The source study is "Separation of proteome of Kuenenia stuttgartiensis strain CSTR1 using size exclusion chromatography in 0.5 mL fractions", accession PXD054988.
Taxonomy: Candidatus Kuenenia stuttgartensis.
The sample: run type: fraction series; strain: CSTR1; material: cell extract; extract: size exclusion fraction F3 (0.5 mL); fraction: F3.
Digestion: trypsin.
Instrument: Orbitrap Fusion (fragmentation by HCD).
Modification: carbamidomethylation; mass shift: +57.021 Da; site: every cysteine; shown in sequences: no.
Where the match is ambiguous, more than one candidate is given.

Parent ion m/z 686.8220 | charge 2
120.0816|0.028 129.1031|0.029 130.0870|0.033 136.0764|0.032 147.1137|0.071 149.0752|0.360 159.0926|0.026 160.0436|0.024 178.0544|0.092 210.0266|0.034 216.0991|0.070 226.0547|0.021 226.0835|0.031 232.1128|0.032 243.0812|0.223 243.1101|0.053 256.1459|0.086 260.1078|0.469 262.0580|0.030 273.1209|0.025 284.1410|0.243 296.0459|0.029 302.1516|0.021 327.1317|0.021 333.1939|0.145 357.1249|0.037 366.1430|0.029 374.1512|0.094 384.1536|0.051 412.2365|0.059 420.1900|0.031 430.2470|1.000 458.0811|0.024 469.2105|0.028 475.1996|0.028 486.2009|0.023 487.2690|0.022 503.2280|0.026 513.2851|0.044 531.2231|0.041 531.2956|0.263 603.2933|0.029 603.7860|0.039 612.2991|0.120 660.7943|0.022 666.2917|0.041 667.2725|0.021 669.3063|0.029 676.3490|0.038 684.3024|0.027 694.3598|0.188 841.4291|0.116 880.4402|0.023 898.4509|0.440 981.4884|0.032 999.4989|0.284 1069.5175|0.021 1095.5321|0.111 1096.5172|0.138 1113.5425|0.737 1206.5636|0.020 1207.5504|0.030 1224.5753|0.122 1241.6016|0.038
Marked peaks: 147.1137 is y1 +K | 333.1939 is y2 +W | 430.2470 is y3 +P | 531.2956 is y4 +T | 694.3598 is y5 +Y | 841.4291 is y6 +F | 898.4509 is y7 +G | 999.4989 is y8 +T | 1113.5425 is y9 +N | 1241.6016 is y10 +Q | 260.1078 is b2 +MQ | 374.1512 is b3 +N | 475.1996 is b4 +T | 129.1031 is y1-18 | 130.0870 is y1-17 | 412.2365 is y3-18 | 513.2851 is y4-18 | 676.3490 is y5-18 | 880.4402 is y7-18 | 981.4884 is y8-18 | 1095.5321 is y9-18 | 1096.5172 is y9-17 | 1224.5753 is y10-17 | 612.2991 is y10-18^2 | 243.0812 is b2-17 | 357.1249 is b3-17 | 232.1128 is a2 | 216.0991 is int. NT | 243.1101 is int. QN | 256.1459 is int. PW-28 | 273.1209 is int. NTG | 284.1410 is int. PW | 420.1900 is int. NTGF | 469.2105 is int. TGFY | 120.0816 is imm(F) | 136.0764 is imm(Y) | 159.0926 is imm(W)
Possible sequences: {"MQNTGFYTPWK": "very high, 99%"}
Modifications: none
Chemical formula: C64H89N15O17S
Monoisotopic mass: 1371.6282 Da
Matched intensity: 83%
Backbone bonds with an ion: 10 of 10
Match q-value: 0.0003
Protein match: S-layer protein (KsCSTR_09970, A0A6G7GLF5)
Protein positions: 775-785
Protein's organism: Kuenenia stuttgartiensis
Neutral mass: 1371.629 Da